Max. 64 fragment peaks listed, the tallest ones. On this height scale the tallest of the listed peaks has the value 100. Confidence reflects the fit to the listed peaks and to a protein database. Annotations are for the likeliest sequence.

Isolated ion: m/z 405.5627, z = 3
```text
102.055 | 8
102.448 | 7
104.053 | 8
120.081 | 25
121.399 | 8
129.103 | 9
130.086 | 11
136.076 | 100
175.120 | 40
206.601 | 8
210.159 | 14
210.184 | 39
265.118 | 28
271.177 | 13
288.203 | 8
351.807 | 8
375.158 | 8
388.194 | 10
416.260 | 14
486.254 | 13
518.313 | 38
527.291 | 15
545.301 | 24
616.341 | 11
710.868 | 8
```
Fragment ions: 102.055: imm E, 175.120: y1, 271.177: y2-NH3, 288.203: y2, 416.260: y3, 486.254: b4, 527.291: y4-H2O, 545.301: y4, 616.341: y5
Sequence: KLDEIAEQLR
How sure: 99%
Other candidates: n/a
PTMs: none
Chemical formula: C52H91N15O18
Theoretical neutral mass: 1213.6667 Da
Mass error: -0.3 ppm
Matched intensity: 31%
Taxon: Bacillus subtilis
Order taken from the database: K1-E4

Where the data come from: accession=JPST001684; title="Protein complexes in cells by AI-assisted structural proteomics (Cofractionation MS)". The sample derives from Bacillus subtilis subsp. subtilis str. 168. Sample details: strain: 168. Digestion was done with trypsin. The mass spectrometer was Q Exactive.